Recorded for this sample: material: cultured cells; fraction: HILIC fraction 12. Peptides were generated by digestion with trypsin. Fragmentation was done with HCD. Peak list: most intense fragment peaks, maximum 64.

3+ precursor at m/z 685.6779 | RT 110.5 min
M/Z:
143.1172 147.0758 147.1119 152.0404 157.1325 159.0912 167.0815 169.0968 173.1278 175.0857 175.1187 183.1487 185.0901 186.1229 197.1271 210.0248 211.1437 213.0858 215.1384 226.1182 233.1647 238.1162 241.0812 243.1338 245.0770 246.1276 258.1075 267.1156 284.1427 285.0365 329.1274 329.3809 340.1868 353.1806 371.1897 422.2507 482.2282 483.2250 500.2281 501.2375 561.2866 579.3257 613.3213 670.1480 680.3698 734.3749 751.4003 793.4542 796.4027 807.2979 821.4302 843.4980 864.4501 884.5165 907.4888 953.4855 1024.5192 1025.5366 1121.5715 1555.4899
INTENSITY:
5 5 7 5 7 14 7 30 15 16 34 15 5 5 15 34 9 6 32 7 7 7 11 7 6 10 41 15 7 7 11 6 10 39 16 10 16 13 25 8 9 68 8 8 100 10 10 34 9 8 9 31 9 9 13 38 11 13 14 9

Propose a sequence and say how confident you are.
  EIQEIFSSPAC[Carbamidomethyl]LTGSFLR [99%]

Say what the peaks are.
167.0815 int. SP-H2O, 169.0968 int. PA, 175.1187 y1, 185.0901 int. SP, 215.1384 a2, 243.1338 b2, 258.1075 int. QE, 329.1274 int. PAC[Carbamidomethyl], 353.1806 b3-H2O, 371.1897 b3, 482.2282 b4-H2O, 500.2281 b4, 561.2866 y10++, 579.3257 y5, 613.3213 b5, 680.3698 y6, 793.4542 y7, 953.4855 y8, 1024.5192 y9, 1121.5715 y10